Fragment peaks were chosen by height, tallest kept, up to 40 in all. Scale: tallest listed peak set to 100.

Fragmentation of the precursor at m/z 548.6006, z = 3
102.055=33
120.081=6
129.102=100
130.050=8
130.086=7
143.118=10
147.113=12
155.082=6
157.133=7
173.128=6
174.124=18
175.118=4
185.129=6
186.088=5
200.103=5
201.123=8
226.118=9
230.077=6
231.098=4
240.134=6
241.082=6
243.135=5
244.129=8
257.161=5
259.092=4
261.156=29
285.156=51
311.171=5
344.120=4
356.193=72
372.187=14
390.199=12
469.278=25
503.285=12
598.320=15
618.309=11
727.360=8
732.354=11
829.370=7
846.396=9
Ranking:
  [Carbamidomethyl]-VQALEEANNDLENK (0.75)
Fragment ions: [(102.055, "imm E"), (129.102, "a1"), (130.086, "y1-NH3"), (147.113, "y1"), (157.133, "int. AL-CO"), (185.129, "int. AL"), (186.088, "int. AN"), (200.103, "int. QA"), (230.077, "int. ND"), (231.098, "int. EE-CO"), (241.082, "int. EE-H2O"), (243.135, "int. LE"), (244.129, "y2-NH3"), (257.161, "a2"), (259.092, "int. EE"), (261.156, "y2"), (285.156, "b2"), (344.120, "int. NND"), (356.193, "b3"), (372.187, "y3-H2O"), (390.199, "y3"), (469.278, "b4"), (503.285, "y4"), (598.320, "b5"), (618.309, "y5"), (727.360, "b6"), (732.354, "y6"), (829.370, "y7-NH3"), (846.396, "y7")]

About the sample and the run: Organism: Homo sapiens. Enzyme used for proteolysis: trypsin. Recorded with HCD fragmentation (instrument: Q Exactive).